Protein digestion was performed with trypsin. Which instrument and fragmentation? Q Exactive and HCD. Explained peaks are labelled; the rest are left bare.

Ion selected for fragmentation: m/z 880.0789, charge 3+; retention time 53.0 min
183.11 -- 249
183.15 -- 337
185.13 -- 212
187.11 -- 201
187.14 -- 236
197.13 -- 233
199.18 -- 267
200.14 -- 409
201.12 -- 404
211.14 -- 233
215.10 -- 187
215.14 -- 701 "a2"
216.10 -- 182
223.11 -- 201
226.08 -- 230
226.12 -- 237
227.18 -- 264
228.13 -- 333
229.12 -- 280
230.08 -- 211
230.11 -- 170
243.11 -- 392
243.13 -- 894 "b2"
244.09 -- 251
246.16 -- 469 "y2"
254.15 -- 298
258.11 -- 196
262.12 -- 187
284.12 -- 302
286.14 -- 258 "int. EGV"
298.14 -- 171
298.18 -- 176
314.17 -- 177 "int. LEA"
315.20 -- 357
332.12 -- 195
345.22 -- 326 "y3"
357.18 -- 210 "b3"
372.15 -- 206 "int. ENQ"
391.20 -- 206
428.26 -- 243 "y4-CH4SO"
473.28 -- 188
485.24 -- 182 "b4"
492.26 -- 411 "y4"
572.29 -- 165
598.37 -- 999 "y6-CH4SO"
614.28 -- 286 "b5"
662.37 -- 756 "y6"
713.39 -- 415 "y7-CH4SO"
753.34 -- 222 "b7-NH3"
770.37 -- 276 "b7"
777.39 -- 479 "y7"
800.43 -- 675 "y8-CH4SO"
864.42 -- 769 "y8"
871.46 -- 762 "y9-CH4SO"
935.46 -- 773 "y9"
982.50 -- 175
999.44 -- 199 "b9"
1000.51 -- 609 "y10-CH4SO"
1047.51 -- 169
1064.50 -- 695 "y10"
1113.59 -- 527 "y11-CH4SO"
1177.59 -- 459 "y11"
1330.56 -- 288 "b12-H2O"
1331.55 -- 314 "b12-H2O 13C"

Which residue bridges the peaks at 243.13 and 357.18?
The step is 114.05; asparagine (N) has residue mass 114.04 and matches it.

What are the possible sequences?
IENQEGVDNFDSILEASDGIM(+15.99)VAR - very strong, 99%

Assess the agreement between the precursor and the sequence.
Calc. m/z 880.0816, error -3.0 ppm.

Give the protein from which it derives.
Pyruvate kinase (pykF, B6EM22), residues 221 to 244.

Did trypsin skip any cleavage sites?
It has none.